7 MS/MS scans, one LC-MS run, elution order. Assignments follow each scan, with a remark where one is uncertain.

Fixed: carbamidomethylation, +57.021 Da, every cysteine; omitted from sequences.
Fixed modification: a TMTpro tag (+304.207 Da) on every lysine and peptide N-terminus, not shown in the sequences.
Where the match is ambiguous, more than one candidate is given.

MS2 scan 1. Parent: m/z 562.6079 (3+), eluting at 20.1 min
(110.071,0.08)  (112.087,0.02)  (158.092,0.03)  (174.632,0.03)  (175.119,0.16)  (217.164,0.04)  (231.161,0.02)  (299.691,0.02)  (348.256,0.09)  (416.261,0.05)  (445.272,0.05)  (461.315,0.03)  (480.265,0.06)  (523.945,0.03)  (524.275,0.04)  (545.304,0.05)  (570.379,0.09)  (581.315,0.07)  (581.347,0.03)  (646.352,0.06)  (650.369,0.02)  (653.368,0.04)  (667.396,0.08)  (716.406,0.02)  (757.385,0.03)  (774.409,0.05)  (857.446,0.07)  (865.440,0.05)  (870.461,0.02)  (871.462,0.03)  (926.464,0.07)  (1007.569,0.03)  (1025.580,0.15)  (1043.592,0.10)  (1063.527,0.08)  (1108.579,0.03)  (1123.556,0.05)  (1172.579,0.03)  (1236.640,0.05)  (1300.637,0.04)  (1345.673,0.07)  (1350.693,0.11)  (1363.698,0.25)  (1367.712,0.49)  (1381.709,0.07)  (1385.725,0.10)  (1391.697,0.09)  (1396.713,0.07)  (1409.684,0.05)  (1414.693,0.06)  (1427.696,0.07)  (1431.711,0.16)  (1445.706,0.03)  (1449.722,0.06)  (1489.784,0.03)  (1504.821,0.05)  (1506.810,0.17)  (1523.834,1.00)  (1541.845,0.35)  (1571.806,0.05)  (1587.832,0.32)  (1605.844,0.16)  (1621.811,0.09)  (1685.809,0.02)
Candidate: RHS(ph)M(ox)QTEQIR, 90%
Calculated mass: 1684.8041 Da
Mass error: -1.3 ppm
Residues whose order the peaks leave open: S3-M4, Q8-I9
Fragment assignments: y1 = 175.119, a2 = 570.379, immonium H = 110.071, b3-98 = 667.396, y7-64 = 857.446, y5 = 646.352, y6 = 774.409, y3 = 416.261, y4 = 545.304, b8-98 = 1300.637, y1-17 = 158.092, b7-98 = 1172.579, b2-17 = 581.347, y6-17 = 757.385, b1 = 461.315, prec = 1685.809, immonium R-17 = 112.087, b2^2 = 299.691, b1^2 = 231.161

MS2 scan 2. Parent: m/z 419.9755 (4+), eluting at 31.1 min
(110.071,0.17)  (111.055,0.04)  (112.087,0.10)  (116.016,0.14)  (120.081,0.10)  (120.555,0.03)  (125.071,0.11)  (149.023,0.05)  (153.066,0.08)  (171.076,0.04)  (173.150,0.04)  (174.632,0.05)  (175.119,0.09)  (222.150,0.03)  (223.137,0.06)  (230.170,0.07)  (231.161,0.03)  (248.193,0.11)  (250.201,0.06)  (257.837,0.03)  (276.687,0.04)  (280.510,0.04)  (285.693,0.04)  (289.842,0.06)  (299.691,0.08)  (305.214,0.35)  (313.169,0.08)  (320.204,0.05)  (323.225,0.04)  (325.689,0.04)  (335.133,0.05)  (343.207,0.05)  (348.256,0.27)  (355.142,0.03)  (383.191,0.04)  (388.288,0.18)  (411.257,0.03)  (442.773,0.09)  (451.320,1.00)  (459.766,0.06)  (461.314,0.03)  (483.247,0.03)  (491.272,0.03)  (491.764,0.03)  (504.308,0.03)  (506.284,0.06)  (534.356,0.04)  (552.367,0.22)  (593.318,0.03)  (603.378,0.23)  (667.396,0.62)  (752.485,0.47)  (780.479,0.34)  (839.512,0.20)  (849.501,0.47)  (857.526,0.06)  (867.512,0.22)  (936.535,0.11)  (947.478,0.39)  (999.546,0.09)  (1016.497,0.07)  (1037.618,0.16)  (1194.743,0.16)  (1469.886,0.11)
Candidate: RHS(ph)LSCTK, 65% or RHSLS(ph)CTK, 30%
Localization is not certain.
Fragment assignments (best match): y1 = 451.320, b3-98 = 667.396, b5-18 = 947.478, intact tag = 305.214, b4-98 = 780.479, y2 = 552.367, b5-98 = 867.512, immonium H = 110.071, immonium R-17 = 112.087, b2^2 = 299.691, y2^2 = 276.687, y2-18 = 534.356, b3^2 = 383.191, b1^2 = 231.161, y6-98^2 = 491.272, b1 = 461.314, b5^2 = 483.247

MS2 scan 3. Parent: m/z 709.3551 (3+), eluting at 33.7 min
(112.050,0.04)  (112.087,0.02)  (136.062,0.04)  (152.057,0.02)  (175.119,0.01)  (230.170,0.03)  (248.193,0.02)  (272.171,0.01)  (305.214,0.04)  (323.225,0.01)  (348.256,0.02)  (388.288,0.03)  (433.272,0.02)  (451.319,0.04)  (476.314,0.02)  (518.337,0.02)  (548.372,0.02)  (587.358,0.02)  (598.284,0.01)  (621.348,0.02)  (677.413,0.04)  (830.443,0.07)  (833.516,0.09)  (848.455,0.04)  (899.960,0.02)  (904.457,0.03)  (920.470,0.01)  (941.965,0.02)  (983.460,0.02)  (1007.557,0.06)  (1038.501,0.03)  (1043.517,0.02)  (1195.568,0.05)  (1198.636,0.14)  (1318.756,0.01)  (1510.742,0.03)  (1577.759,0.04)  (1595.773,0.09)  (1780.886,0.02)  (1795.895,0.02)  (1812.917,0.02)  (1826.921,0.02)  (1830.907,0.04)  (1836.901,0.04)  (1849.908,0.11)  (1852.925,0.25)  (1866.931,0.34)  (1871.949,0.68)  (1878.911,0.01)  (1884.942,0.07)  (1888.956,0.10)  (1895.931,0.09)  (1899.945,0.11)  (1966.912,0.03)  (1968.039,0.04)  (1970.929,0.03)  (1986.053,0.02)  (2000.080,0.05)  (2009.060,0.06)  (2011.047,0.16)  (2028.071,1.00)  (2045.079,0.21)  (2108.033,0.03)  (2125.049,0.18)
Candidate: GRS(ph)QDYSDRPEK, 80% or GRSQDYS(ph)DRPEK, 10%
Localization is not certain.
Fragment assignments (best match): y7 = 1198.636, y4 = 833.516, b5-98 = 830.443, b8-98 = 1195.568, intact tag = 305.214, b11-98 = 1577.759, y1 = 451.319, y3 = 677.413, y10-98 = 1510.742, b2 = 518.337, b3-98 = 587.358, immonium R-17 = 112.087, b8-98^2 = 598.284

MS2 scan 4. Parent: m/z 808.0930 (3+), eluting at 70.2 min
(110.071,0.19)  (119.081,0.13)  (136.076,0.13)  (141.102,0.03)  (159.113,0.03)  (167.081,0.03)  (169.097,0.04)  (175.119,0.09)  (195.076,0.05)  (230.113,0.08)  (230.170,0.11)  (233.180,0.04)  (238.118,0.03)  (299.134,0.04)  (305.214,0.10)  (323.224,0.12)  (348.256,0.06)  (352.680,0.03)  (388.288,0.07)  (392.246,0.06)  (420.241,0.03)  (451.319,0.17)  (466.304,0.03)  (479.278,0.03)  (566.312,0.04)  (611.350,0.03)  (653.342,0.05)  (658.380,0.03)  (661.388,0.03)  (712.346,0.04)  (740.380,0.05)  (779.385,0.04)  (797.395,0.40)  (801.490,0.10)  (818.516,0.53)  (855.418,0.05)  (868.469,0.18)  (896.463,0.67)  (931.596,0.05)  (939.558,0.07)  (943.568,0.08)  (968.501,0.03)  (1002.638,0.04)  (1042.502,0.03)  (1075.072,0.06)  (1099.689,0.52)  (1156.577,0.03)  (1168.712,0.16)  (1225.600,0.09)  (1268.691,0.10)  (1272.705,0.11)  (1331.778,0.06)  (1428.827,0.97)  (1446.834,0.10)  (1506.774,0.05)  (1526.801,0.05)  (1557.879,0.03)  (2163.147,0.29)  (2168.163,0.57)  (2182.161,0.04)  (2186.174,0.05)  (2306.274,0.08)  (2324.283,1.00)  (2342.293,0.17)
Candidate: SSSSSGVPYS(ph)PAIPNKR, 99%
Calculated mass: 2421.2550 Da
Mass error: +0.9 ppm
Residues whose order the peaks leave open: P8-Y9, P14-K16
Fragment assignments: y10-98 = 1428.827, b7 = 896.463, y4 = 818.516, y7 = 1099.689, b6 = 797.395, a7 = 868.469, y8-98 = 1168.712, immonium Y = 136.076, y4-17 = 801.490, intact tag = 305.214, y1 = 175.119, b10-98 = 1225.600, y9-98 = 1331.778, b1 = 392.246, y5 = 931.596, y10 = 1526.801, b5 = 740.380, b13-98 = 1506.774, b4 = 653.342, int. PA = 169.097, b6-18 = 779.385, b3 = 566.312, y6 = 1002.638, b2 = 479.278, b9 = 1156.577, y5^2 = 466.304, int. PA-28 = 141.102

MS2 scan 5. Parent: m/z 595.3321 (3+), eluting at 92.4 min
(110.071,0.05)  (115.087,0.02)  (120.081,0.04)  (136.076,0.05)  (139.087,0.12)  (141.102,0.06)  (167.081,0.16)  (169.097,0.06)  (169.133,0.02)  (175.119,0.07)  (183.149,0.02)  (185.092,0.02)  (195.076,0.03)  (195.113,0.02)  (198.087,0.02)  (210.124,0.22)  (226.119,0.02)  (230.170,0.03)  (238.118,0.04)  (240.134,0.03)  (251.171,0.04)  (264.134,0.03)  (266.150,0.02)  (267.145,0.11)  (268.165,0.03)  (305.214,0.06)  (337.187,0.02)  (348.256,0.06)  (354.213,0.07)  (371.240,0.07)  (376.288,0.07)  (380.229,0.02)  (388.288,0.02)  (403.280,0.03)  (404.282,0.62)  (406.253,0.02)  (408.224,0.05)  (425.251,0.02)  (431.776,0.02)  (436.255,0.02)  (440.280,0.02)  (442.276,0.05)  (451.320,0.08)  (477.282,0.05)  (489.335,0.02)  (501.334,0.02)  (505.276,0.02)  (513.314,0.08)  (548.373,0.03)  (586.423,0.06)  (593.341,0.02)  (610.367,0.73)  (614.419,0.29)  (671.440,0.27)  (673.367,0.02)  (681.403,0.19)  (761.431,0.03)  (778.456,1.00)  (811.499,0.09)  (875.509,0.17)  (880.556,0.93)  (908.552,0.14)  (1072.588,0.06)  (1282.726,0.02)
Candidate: VPLGAS(ph)PPAPAAPVR, 99%
Calculated mass: 1782.9718 Da
Mass error: +1.5 ppm
Residues whose order the peaks leave open: A5-S6, P13-V14
Fragment assignments: y8 = 778.456, y6 = 610.367, b1 = 404.282, b3 = 614.419, b4 = 671.440, y7 = 681.403, y9 = 875.509, b7-98 = 908.552, b6-98 = 811.499, y5 = 513.314, y1 = 175.119, y3 = 371.240, y3-17 = 354.213, a1 = 376.288, intact tag = 305.214, int. PA = 169.097, y12-98 = 1072.588, a3 = 586.423, int. PA-28 = 141.102, y4 = 442.276, int. PAPAA = 408.224, int. APA = 240.134, y8-17 = 761.431, int. PLG = 268.165, b2 = 501.334, y14-98 = 1282.726, y6-17 = 593.341, int. PPA = 266.150, y4-17 = 425.251, int. PAPA = 337.187, int. PP = 195.113, int. PAAPV = 436.255, int. PPAPAA = 505.276

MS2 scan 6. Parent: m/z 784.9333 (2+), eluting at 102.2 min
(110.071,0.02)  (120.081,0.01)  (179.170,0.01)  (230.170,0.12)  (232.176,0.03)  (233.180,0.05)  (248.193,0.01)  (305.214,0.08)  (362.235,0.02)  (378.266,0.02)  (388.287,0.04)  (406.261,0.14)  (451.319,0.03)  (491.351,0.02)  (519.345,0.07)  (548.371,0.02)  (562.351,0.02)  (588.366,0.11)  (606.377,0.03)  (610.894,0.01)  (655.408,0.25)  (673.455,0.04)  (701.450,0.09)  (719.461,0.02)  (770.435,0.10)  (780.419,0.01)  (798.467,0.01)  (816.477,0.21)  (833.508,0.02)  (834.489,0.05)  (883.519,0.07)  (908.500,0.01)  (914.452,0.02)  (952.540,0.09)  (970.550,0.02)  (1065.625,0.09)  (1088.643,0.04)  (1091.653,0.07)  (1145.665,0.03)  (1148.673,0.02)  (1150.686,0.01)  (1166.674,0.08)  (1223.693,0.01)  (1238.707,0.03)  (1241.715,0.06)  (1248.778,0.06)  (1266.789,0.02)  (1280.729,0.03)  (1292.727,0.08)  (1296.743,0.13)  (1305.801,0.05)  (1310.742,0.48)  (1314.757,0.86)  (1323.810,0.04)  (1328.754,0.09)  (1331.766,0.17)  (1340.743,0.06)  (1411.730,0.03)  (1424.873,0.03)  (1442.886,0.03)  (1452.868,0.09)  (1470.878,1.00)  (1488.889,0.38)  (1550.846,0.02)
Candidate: TLS(ph)IDKGF, 99%
Calculated mass: 1567.8508 Da
Mass error: +0.8 ppm
Residues whose order the peaks leave open: K6-F8
Fragment assignments: y3 = 655.408, b5-98 = 816.477, b1 = 406.261, b3-98 = 588.366, y4 = 770.435, b6-18 = 1328.754, y7-98 = 1065.625, y6-98 = 952.540, b4-98 = 701.450, intact tag = 305.214, b2 = 519.345, y5 = 883.519, b6-98 = 1248.778, b7-98 = 1305.801, a1 = 378.266, b5 = 914.452, a2 = 491.351, immonium F = 120.081

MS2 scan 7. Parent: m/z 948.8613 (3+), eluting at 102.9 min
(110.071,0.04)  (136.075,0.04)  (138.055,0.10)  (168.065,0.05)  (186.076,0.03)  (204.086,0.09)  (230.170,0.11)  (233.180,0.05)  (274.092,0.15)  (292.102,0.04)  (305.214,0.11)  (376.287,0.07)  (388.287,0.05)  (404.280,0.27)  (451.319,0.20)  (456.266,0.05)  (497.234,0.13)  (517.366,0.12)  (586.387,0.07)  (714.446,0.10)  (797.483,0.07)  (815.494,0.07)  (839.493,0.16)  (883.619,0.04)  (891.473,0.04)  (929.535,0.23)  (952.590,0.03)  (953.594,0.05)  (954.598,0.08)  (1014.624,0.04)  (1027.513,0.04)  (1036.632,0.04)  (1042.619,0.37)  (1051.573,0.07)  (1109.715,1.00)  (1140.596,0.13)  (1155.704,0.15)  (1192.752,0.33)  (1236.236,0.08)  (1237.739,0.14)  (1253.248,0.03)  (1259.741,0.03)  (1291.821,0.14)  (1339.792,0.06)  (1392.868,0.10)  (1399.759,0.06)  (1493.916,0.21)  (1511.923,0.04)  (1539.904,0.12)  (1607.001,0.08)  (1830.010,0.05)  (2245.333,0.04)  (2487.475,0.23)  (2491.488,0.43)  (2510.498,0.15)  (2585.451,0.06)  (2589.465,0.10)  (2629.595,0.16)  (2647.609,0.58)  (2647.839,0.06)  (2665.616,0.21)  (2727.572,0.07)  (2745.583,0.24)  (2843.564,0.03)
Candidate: VIS(ph)QTNLITTVT(ph)PEKK, 85% or VISQT(ph)NLITTVT(ph)PEKK, 15%
Localization is not certain.
Calculated mass: 2843.5632 Da
Mass error: -0.4 ppm
Residues whose order the peaks leave open: S3-N6, I8-T12, P13-E14
Fragment assignments (best match): y4 = 1109.715, b7-98 = 1042.619, y5-98 = 1192.752, b1 = 404.280, b6-98 = 929.535, y8-98 = 1493.916, y1 = 451.319, b8-98 = 1155.704, y6-98 = 1291.821, b7 = 1140.596, b2 = 517.366, intact tag = 305.214, y7-98 = 1392.868, b4-98 = 714.446, y9-98 = 1607.001, a1 = 376.287, b5-98 = 815.494, b3-98 = 586.387, b6 = 1027.513, y2 = 883.619

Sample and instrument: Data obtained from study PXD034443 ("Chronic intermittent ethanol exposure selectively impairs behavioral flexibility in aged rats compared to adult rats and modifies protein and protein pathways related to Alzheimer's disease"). The sample comes from Rattus norvegicus. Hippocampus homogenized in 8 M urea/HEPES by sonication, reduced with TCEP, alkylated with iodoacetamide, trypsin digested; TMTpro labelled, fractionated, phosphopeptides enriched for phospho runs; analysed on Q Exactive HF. Recorded for this sample: material: hippocampus; time: aged (70 weeks old at start); extract: phosphopeptide enrichment; tmt mix: ethanol gavage and water gavage rats; fraction: 4. The enzyme used for digestion was trypsin. MS/MS acquired on Q Exactive HF.